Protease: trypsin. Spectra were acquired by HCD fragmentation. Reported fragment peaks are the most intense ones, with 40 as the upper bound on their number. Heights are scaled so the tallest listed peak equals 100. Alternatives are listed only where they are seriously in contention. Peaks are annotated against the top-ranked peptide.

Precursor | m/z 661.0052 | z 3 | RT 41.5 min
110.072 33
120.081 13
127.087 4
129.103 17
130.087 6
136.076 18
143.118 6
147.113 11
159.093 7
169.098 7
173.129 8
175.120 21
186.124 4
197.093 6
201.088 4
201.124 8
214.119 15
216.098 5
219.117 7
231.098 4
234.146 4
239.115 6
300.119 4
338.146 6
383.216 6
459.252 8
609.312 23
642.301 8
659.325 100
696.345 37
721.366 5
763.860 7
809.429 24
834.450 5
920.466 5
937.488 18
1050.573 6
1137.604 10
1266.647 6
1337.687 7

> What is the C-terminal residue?
Residue: arginine (R).

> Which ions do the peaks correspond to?
175.120 [y1 +R], 383.216 [y3 +HA], 609.312 [y5 +PE], 696.345 [y6 +S], 809.429 [y7 +I], 937.488 [y8 +Q], 1050.573 [y9 +L], 1137.604 [y10 +S], 1266.647 [y11 +E], 1337.687 [y12 +A], 214.119 [b2 +VN], 920.466 [y8-NH3], 197.093 [b2-NH3], 186.124 [a2], 173.129 [internal SI-CO], 201.088 [internal AE], 201.124 [internal SI], 216.098 [internal NT], 231.098 [internal TE], 338.146 [internal EHA], 110.072 [imm(H)]

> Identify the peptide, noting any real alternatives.
VNTESIAESLQISPEHAR
Chance of being right: 99%

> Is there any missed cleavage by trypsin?
No missed sites.

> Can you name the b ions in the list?
b2.

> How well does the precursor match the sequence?
The calculated m/z comes out at 661.0044, for an error of +1.3 ppm.

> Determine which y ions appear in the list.
y1, y3, y5, y6, y7, y8, y9, y10, y11 and y12.